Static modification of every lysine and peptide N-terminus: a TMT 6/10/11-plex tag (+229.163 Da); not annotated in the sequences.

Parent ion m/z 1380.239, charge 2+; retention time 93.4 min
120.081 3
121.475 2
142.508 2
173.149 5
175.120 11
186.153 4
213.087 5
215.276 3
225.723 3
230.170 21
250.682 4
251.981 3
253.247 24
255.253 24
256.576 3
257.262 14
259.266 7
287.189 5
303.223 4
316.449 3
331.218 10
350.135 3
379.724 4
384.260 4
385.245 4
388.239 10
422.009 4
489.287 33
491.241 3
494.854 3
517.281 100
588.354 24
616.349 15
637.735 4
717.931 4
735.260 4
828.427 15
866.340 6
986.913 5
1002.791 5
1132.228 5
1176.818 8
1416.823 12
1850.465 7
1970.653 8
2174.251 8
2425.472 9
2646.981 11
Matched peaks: {"175.120": "y1", "1416.823": "y12", "331.218": "b1", "388.239": "b2", "517.281": "b3", "616.349": "b4", "828.427": "b6", "384.260": "y3-NH3", "303.223": "a1", "489.287": "a3", "588.354": "a4", "213.087": "int PD", "120.081": "imm F", "230.170": "cleaved tag"}
Possible identities:
- TGEVPDPTTTDNAEFQLVLTIIR (prob. 0.90)
Mods: only the fixed ones; Chemical formula: C119[13C]4H200N29[15N]O41; Theoretical neutral mass: 2758.4592 Da; Share of listed intensity explained: 56%; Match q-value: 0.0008; Protein: Adenosylhomocysteinase (KIW84_071912, A0A9D4VK01); Residues: 160-182; Taxon: Pisum sativum; Observed mass: 2758.463 Da

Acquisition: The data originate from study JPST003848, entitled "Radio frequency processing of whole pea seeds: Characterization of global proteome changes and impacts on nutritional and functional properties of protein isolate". In terms of species, the sample is from Lathyrus oleraceus subsp. oleraceus. The protease here was trypsin. Tandem mass spectra were obtained on Q Exactive.